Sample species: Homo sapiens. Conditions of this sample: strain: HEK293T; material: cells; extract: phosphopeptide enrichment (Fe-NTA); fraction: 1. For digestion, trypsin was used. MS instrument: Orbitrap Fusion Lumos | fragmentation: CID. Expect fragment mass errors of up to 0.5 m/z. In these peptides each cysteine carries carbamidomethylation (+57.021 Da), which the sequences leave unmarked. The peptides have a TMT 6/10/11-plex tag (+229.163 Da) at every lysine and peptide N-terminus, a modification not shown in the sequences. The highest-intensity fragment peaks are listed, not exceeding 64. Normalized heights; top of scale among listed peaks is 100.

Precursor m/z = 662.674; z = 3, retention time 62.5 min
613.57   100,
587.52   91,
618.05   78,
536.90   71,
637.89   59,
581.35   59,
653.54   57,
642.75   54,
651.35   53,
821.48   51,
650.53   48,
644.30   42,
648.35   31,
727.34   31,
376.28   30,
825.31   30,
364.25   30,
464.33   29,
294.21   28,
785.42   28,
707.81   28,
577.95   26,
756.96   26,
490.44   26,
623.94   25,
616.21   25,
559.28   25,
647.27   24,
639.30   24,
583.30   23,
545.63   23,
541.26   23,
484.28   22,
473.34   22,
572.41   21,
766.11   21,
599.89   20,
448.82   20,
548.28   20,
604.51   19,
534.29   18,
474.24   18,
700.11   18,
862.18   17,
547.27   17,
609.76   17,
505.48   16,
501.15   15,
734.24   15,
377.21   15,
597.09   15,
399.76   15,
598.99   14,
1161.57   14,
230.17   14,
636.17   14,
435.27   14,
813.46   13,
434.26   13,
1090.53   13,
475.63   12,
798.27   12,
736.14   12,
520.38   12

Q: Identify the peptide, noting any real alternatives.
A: GNVFSSPTAAGT[+79.9663]PNK
P(correct): 99%

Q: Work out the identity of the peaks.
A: 376.28 y1 | 435.27 y7-H3PO4++ | 448.82 y6++ | 473.34 y2-NH3 | 484.28 y7++ | 490.44 y2 | 536.90 b9-H2O++ | 572.41 b10-H2O++ | 577.95 y10-H3PO4++ | 581.35 b10++ | 583.30 y9++ | 587.52 y3 | 609.76 b11++ | 647.27 b4 | 651.35 b12-H3PO4++ | 700.11 b13-H3PO4++ | 727.34 y5-H3PO4 | 734.24 b5 | 756.96 b14-H3PO4++ | 821.48 b6 | 825.31 y5 | 1090.53 b9 | 1161.57 b10

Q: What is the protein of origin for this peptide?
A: Caldesmon (CALD1, Q05682), residues 719 to 733.

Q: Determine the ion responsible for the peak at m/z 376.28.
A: m/z 376.28 is labelled y1, which refers to the last residue (K), charge 1+.

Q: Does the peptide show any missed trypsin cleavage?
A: No site was missed.